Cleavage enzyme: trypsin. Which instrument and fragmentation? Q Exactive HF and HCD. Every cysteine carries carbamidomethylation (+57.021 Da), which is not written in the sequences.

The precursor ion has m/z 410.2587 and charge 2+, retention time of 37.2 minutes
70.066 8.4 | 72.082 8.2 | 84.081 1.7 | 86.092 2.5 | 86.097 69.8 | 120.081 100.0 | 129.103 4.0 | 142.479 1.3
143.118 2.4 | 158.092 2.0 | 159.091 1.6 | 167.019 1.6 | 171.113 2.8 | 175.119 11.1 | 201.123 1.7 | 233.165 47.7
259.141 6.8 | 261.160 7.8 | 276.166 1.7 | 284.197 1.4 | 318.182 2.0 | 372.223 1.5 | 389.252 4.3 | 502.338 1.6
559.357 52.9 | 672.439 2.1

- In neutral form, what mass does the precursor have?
  818.503 Da, where the mass equals 2 times (m/z − 1.00728).

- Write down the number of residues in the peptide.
  Residue count: 7.

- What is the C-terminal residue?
  Arginine, R.

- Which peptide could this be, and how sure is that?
  FLGLITR 0.99

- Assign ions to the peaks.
  120.081: imm(F), 86.097: imm(L/I), 559.357: y5+, 233.165: a2+, 175.119: y1+, 261.160: b2+, 259.141: y2-NH3+, 389.252: y3+, 171.113: int LG, 143.118: int LG-CO, 672.439: y6+, 158.092: y1-NH3+, 318.182: b3+, 276.166: y2+, 502.338: y4+, 372.223: y3-NH3+, 284.197: int LGL

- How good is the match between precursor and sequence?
  Theory gives m/z 410.2580; the error is then +1.7 ppm.

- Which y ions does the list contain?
  y1, y2, y3, y4, y5 and y6.

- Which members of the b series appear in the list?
  b2 and b3.